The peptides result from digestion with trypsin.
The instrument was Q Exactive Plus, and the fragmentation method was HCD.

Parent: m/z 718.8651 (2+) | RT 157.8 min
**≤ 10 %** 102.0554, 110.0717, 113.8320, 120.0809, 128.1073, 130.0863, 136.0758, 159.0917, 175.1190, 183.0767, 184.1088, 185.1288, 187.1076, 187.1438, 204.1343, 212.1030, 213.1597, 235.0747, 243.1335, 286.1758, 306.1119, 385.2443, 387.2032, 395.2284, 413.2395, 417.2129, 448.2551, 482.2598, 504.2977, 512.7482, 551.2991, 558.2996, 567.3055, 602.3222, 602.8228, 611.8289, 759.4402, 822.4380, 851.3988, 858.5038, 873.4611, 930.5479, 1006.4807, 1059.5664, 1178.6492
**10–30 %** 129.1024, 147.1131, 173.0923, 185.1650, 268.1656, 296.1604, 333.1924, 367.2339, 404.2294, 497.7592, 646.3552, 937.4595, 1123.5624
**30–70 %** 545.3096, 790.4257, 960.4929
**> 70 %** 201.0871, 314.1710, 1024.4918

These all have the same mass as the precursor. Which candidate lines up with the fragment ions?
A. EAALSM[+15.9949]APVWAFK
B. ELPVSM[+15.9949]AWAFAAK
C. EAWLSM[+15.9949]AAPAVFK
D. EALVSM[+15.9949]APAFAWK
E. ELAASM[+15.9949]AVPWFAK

D (EALVSM[+15.9949]APAFAWK). The b and y ion matches total 3 for A, 2 for B, 2 for C, 12 for D and 5 for E.

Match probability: 99%
Annotation:
y9	1024.4918
b2	201.0871
b3	314.1710
y9-CH4SO	960.4929
y7	790.4257
y10	1123.5624
b3-H2O	296.1604
y2	333.1924
LV-CO internal	185.1650
y8	937.4595
y1-H2O	129.1024
y1	147.1131
a2	173.0923
y3	404.2294
imm. F	120.0809
y10-CH4SO	1059.5664
y4	551.2991
y9++	512.7482
b4-H2O	395.2284
LV internal	213.1597
b2-H2O	183.0767
a4	385.2443
b4	413.2395
imm. W	159.0917
SM[+15.9949] internal	235.0747
y8-CH4SO	873.4611
b9-CH4SO	822.4380
a1	102.0554
SM[+15.9949]A internal	306.1119
a3	286.1758
y1-NH3	130.0863
AL internal	185.1288
VS internal	187.1076
b5-H2O	482.2598
y9-H2O	1006.4807
y3-NH3	387.2032
Likely also present: NPPAKPTLETTAAVLTPPFGK (3+, m/z 717.40): y2 204.1343, b2 212.1030, y4 448.2551, y5 545.3096, y6 646.3552, y7 759.4402, y8 858.5038